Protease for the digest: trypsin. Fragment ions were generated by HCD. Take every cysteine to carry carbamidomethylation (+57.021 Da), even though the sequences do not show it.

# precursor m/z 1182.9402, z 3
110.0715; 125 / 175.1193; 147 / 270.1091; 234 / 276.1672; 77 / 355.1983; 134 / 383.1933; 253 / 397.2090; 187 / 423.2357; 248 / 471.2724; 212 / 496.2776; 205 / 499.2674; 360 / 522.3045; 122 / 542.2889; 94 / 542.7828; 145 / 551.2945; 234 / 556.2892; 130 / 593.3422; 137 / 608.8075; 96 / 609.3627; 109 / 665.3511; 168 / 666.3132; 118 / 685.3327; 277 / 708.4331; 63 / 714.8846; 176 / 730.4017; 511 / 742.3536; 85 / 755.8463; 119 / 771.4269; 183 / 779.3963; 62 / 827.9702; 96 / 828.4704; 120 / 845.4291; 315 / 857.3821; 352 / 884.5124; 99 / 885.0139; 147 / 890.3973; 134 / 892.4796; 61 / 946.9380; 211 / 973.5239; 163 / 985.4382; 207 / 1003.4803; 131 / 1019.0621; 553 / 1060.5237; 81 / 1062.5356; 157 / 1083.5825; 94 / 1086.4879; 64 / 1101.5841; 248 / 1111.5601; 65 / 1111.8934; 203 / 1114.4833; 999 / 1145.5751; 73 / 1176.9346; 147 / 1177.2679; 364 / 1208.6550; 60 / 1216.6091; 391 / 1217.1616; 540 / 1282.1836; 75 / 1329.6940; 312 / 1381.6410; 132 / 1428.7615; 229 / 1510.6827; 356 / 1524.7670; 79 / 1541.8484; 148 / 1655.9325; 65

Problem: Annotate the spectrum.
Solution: 175.1193 y1 +R, 276.1672 y2 +T, 423.2357 y3 +F, 522.3045 y4 +V, 593.3422 y5 +A, 730.4017 y6 +H, 845.4291 y7 +D, 973.5239 y8 +K, 1101.5841 y9 +Q, 551.2945 y9^2, 1216.6091 y10 +D, 608.8075 y10^2, 1329.6940 y11 +L, 665.3511 y11^2, 1428.7615 y12 +V, 714.8846 y12^2, 1541.8484 y13 +I, 771.4269 y13^2, 827.9702 y14^2 +I, 884.5124 y15^2 +I, 1019.0621 y18^2 +PGD, 1083.5825 y19^2 +E, 1217.1616 y22^2 +PGL, 1524.7670 y28^2, 1062.5356 y29^3 +H, 1111.5601 y30^3 +F, 499.2674 b4, 556.2892 b5 +G, 685.3327 b6 +E, 742.3536 b7 +G, 857.3821 b8 +D, 985.4382 b9 +Q, 1114.4833 b10 +E, 1381.6410 b13 +PGL, 1510.6827 b14 +E, 755.8463 b14^2, 890.3973 b17^2 +PGD, 946.9380 b18^2 +I, 1003.4803 b19^2 +I, 542.2889 y9-H2O^2, 542.7828 y9-NH3^2, 1208.6550 y22-NH3^2, 471.2724 a4, 1086.4879 a10, 1176.9346 prec-H2O^3, 1177.2679 prec-NH3^3, 270.1091 int(PGD), 383.1933 int(PGDI), 397.2090 int(EPGL), 496.2776 int(PGDII), 609.3627 int(PGDIII), 110.0715 imm(H), 828.4704 y14^2 iso1, 885.0139 y15^2 iso1, 1111.8934 y30^3 iso1

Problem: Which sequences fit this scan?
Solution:
- ITFHGEGDQEPGLEPGDIIIVLDQKDHAVFTR	0.99